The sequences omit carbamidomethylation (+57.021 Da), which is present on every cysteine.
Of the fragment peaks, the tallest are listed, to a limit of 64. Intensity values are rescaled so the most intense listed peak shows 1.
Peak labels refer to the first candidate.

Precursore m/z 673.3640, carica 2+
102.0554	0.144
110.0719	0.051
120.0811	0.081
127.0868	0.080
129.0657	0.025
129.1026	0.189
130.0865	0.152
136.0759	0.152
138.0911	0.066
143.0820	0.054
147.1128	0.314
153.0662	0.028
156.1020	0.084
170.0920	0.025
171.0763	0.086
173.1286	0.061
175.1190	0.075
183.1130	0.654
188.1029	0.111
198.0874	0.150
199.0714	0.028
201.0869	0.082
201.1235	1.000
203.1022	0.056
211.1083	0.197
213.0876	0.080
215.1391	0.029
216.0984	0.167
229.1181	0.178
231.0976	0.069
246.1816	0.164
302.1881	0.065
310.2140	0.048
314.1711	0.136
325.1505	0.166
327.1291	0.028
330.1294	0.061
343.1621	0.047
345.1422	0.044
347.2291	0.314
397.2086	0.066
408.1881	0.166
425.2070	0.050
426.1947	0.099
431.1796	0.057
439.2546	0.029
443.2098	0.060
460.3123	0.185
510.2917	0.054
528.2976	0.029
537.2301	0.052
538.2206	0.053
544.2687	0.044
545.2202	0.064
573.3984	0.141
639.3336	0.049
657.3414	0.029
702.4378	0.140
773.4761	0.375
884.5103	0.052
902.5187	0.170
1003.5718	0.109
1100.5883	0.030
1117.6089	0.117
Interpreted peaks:
a1: 102.0554
y1-18: 129.1026
y1-17: 130.0865
y1: 147.1128
int. NT-28: 188.1029
int. NT-18: 198.0874
int. EA: 201.0869
a2: 201.1235
int. TE-28: 203.1022
b2-18: 211.1083
int. TE-18: 213.0876
int. LT: 215.1391
int. NT: 216.0984
b2: 229.1181
int. TE: 231.0976
y2: 246.1816
int. AEL: 314.1711
b3-18: 325.1505
int. NTE-18: 327.1291
int. EAE: 330.1294
b3: 343.1621
int. NTE: 345.1422
y3: 347.2291
b4-18: 426.1947
int. TEAE: 431.1796
y4: 460.3123
y5: 573.3984
y6: 702.4378
y7: 773.4761
y8-18: 884.5103
y8: 902.5187
y9: 1003.5718
y10-17: 1100.5883
y10: 1117.6089
Possible identities: {"EVNTEAELLTVK": "99%"}
Modified residues: none
Formula: C58H100N14O22
Calculated mass: 1344.7137 Da
Precursor error: -0.2 ppm
Matched intensity: 69%
Cleavages seen: 10 of 11
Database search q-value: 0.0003
Protein match: Phospholipid scramblase (PTTT1_LOCUS33707, A0A8J9T0C1)
Protein positions: 85-96
Protein's organism: Phaeodactylum tricornutum
Neutral mass: 1344.713 Da
Residues the ladder does not order: E1-V2

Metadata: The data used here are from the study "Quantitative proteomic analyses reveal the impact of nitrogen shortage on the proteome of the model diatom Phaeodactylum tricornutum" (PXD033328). The sample is from Phaeodactylum tricornutum. Recorded for this sample: strain: Pt1 CCMP2561; material: cells; time: 7 days. Protein digestion was performed with trypsin. Measured on Q Exactive HF (HCD).